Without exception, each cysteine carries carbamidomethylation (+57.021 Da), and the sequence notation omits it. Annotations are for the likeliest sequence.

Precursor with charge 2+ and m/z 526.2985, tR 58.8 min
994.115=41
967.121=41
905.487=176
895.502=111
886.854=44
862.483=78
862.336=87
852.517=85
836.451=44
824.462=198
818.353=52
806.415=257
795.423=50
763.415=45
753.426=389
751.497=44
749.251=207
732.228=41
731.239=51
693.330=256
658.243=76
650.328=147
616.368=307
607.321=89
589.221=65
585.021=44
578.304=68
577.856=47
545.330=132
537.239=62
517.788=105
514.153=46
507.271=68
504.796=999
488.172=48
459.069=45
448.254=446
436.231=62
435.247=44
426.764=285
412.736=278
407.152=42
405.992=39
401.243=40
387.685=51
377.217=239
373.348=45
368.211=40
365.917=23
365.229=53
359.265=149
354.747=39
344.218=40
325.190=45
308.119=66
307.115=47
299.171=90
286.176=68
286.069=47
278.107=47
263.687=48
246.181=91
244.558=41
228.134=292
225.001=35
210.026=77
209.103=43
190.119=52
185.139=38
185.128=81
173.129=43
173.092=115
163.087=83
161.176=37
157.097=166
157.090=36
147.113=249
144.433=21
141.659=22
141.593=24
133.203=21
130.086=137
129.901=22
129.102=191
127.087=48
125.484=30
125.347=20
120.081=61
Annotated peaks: a1 (129.102) | y1-NH3 (130.086) | y1 (147.113) | b1 (157.097) | internal-AH (209.103) | b2 (228.134) | y2 (246.181) | b3 (299.171) | y3 (359.265) | y7-H2O^2+ (368.211) | y7^2+ (377.217) | y8^2+ (412.736) | b4 (436.231) | y9^2+ (448.254) | b5 (507.271) | prec-NH3^2+ (517.788) | y5 (545.330) | b6 (578.304) | y6 (616.368) | b7 (693.330) | y7 (753.426) | b8 (806.415) | y8 (824.462) | y9 (895.502) | b9 (905.487)
Plausible peptides:
#1 [Carbamyl]-IAAHAADIVK, 85%
#2 something else, 15%
Molecular formula: C46H78N14O14
Calculated monoisotopic mass: 1050.5822 Da
Bonds covered: 9 of 9
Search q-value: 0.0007
From protein: Phosphomethylpyrimidine synthase (thiC, Q3ZXE1)
Position in protein: 351-360
Taxon: Dehalococcoides mccartyi
Observed mass: 1050.582 Da

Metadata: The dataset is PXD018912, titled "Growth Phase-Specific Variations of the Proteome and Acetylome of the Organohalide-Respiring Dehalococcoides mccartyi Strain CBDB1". Origin (species): Dehalococcoides mccartyi CBDB1. Enzymatic digestion was performed using trypsin.